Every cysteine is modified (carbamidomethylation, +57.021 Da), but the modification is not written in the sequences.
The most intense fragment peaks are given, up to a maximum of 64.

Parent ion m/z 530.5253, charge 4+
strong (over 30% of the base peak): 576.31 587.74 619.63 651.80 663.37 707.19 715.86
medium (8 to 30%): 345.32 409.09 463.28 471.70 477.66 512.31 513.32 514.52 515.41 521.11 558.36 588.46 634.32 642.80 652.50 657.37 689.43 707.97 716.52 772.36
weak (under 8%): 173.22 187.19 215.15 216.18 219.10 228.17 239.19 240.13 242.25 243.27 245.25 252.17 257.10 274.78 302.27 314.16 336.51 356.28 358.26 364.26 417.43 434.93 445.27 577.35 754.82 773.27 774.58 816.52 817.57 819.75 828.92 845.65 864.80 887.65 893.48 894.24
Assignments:
345.32  y(3)-NH3+ or b(6)++
445.27  b(4)-H2O+
463.28  b(4)+
477.66  y(12)+++ or y(4)+
514.52  y(9)++
515.41  y(13)+++
558.36  b(5)-H2O+
576.31  b(5)+
577.35  b(5)+ isotope
587.74  y(10)++
651.80  y(11)++
663.37  y(17)+++
689.43  b(6)+
707.19  y(12)-H2O++
715.86  y(12)++
772.36  y(13)++
817.57  b(7)+
828.92  y(14)++
893.48  y(15)++
Leading candidate: MSDEILQQFEAVK(+8.01)DDK(+8.01)AK(+8.01)
Confidence: 99%
Modified residues: a heavy SILAC label on K13, a heavy SILAC label on K16 and a heavy SILAC label on K18 | Formula: C72[13C]18H147N17[15N]6O32S | Cleavages seen: 8 of 17 | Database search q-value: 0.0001 | Protein match: 5-methyltetrahydrofolate-homocysteine methyltransferase (metH, A0A0H3KAS5) | Residues: 543-560

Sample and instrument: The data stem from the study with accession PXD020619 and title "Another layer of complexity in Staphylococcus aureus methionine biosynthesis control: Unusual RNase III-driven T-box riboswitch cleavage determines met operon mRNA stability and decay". Derived from Staphylococcus aureus subsp. aureus str. Newman. Sample details: strain: Newman; material: cells; medium: chemically defined medium without methionine; treatment: methionine addition after methionine deprivation; dose: 10 mM methionine. The digesting enzyme was trypsin. The fragment scans are low resolution (about ±0.5 m/z).